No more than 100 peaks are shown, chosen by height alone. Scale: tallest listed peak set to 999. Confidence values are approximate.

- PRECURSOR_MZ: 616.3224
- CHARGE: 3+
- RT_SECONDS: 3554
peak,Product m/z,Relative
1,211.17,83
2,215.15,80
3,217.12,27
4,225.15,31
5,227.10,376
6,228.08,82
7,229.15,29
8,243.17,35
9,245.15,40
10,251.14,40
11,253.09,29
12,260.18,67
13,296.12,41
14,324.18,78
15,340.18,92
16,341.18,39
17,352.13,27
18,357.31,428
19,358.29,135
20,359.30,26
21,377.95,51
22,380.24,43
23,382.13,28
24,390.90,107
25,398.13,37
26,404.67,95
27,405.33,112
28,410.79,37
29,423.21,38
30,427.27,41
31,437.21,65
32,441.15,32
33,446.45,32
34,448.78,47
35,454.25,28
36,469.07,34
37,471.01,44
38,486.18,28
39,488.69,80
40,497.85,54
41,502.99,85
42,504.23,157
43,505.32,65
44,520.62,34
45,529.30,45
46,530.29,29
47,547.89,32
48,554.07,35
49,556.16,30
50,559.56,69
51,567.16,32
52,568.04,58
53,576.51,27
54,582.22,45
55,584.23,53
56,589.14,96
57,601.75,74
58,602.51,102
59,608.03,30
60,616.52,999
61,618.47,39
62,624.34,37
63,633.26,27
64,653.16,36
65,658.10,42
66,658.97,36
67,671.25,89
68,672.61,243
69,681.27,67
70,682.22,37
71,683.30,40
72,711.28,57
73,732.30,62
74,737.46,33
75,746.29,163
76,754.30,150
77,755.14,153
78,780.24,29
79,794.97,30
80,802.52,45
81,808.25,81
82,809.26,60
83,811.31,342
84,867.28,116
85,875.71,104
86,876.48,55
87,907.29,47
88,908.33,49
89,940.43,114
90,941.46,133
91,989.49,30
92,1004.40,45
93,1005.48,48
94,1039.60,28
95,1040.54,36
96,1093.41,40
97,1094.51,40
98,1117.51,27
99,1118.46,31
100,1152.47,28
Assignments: y2 (260.18), y3 (357.31), y4 (504.23), y7 (940.43), y7²⁺ (471.01), y8 (1039.60), y9²⁺ (589.14), y13²⁺ (811.31), y14²⁺ (875.71), b2 (227.10), b4 (427.27), b5 (556.16), b6 (671.25), b7 (808.25), b7²⁺ (404.67), b8 (907.29), b8²⁺ (454.25), b9 (1093.41), b11²⁺ (672.61), b12²⁺ (746.29), y4-H2O (486.18), b6-H2O (653.16), b3 or y3-NH3 (340.18), y6 or y12²⁺ (754.30), y3 isotope (358.29), y4 isotope (505.32)
Possible peptides:
1. PELSEDHVWHLFPIK, probability 0.99
Precursor mass error: +2.2 ppm
Share of listed intensity explained: 40%
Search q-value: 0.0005
From protein: 3-oxo-glucose-6-phosphate:glutamate aminotransferase (ntdA, O07566)
Specificity: one end was not made by the enzyme

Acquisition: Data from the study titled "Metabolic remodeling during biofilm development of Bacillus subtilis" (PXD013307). Biological source: Bacillus subtilis subsp. subtilis NCIB 3610 = ATCC 6051 = DSM 10. Protein digestion was performed with trypsin. Fragmentation technique: HCD. Expect fragment mass errors of up to 0.5 m/z.